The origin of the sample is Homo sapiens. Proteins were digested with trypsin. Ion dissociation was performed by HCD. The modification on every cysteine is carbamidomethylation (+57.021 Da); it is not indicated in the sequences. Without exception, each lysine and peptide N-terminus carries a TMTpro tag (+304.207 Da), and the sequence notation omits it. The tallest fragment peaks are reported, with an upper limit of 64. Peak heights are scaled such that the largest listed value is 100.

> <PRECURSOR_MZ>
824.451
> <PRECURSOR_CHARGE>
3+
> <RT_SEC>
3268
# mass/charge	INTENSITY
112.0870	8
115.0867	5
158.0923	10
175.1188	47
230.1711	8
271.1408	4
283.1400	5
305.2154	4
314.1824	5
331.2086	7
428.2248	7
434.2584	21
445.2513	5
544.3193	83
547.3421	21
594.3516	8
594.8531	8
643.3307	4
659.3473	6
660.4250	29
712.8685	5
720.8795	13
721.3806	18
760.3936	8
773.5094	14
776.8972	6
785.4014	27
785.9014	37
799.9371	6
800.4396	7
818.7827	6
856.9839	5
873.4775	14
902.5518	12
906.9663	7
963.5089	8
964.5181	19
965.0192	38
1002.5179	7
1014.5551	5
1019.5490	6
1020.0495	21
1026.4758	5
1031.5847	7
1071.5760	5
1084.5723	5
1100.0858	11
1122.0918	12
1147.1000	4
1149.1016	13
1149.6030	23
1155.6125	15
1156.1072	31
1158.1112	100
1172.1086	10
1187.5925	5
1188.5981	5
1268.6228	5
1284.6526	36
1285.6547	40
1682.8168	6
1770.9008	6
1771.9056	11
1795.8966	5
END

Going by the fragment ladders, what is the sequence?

For the precursor at m/z 824.451 in charge state 3+, the neutral mass is 2470.331 Da.

Series: y; read from: C-terminus; start: water plus a proton (19.018):
y1 175.1188: +156.1010 = R
y ion 331.2086: +156.0898 = a gap consistent with R, or G + V
y ion 445.2513: +114.0427 = N
y ion 544.3193: +99.0680 = V
y ion 659.3473: +115.0280 = D
y ion 760.3936: +101.0463 = T
y ion 873.4775: +113.0839 = L/I
y ion 1002.5179: +129.0404 = E
y ion 1187.5925: +185.0746 = a gap consistent with A + N, or G + Q
y ion 1284.6526: +97.0601 = P
From: last y ion; to: whole peptide (MH+); difference: 1186.69 = an unresolved gap

b fragments, read from the N-terminus, starting with one proton (1.007):
b1 434.2584: +433.2511 = E with the terminal +304.21
b2 547.3421: +113.0837 = L/I
b3 660.4250: +113.0829 = L/I
b4 773.5094: +113.0844 = L/I
b5 902.5518: +129.0424 = E
b6 1031.5847: +129.0329 = E

The complement of y 1284.6526 lies 156.11 from b 1031.5847: R

Sequence with mass gaps: ELLLEERP<185.0746>ELTDVN<156.0898>R. L stands for leucine or isoleucine, which have the same mass.

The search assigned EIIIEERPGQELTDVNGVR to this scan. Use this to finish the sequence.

185.0746: GQ, 185.080 by calculation
156.0898: GV, 156.090 by calculation
Calculated mass 2470.335 Da; observed 2470.331 Da.

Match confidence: 0.99
Interpreted peaks: 175.12 y1 | 331.21 y3 | 445.25 y4 | 544.32 y5 | 659.35 y6 | 760.39 y7 | 873.48 y8 | 1002.52 y9 | 1187.59 y11 | 1284.65 y12 | 720.88 y13^2 | 785.40 y14^2 | 1019.55 y18^2 | 434.26 b1 | 547.34 b2 | 660.43 b3 | 773.51 b4 | 902.55 b5 | 1031.58 b6 | 594.35 b7^2 | 799.94 b11^2 | 964.52 b14^2 | 158.09 y1-NH3 | 314.18 y3-NH3 | 428.22 y4-NH3 | 818.78 precursor-NH3^3 | 271.14 int. VNG | 283.14 int. PGQ | 112.09 imm(R-NH3) | 305.22 whole tag | 594.85 b7^2 13C | 721.38 y13^2 13C | 785.90 y14^2 13C | 800.44 b11^2 13C | 965.02 b14^2 13C | 1188.60 y11 13C | 1285.65 y12 13C